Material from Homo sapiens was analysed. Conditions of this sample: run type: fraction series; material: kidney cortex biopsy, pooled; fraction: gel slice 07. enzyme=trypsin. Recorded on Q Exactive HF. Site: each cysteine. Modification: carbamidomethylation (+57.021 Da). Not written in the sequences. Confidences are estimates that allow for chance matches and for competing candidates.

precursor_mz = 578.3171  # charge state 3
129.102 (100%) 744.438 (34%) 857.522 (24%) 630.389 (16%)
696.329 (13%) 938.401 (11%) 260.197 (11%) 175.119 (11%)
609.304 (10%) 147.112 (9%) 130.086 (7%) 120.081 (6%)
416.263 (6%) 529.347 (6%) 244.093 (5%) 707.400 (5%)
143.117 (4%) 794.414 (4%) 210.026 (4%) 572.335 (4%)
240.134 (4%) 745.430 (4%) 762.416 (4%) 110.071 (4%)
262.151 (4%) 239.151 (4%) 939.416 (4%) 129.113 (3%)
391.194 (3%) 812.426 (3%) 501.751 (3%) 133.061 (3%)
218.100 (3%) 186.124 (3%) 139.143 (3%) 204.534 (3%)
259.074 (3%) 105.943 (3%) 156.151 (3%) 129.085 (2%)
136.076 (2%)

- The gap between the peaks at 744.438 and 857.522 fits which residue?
  Spacing 113.084 -> leucine or isoleucine (L/I), residue mass 113.084.

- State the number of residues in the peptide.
  Length: 15 residues.

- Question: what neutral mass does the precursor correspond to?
  The value is 1731.929 Da, the product of (m/z − 1.00728) and 3.

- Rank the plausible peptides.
  - KQM[+15.9949]ADTGKLNTLLQR (confidence 0.99)

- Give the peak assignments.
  {"744.438": "y6", "857.522": "y7", "630.389": "y5", "175.119": "y1", "120.081": "b2-H2O++", "416.263": "y3", "529.347": "y4", "794.414": "y14-NH3++", "240.134": "b2-NH3", "239.151": "b2-H2O", "129.113": "immonium R", "812.426": "b8-CH4SO", "129.085": "b2++"}

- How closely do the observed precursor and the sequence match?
  Calculated m/z 578.3173 implies an error of -0.4 ppm.

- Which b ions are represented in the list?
  b2.

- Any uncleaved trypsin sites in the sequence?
  The peptide has 2, after K1 and K8.

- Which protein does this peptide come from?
  Heterogeneous nuclear ribonucleoprotein U (HNRNPU, Q00839), residues 544 to 558.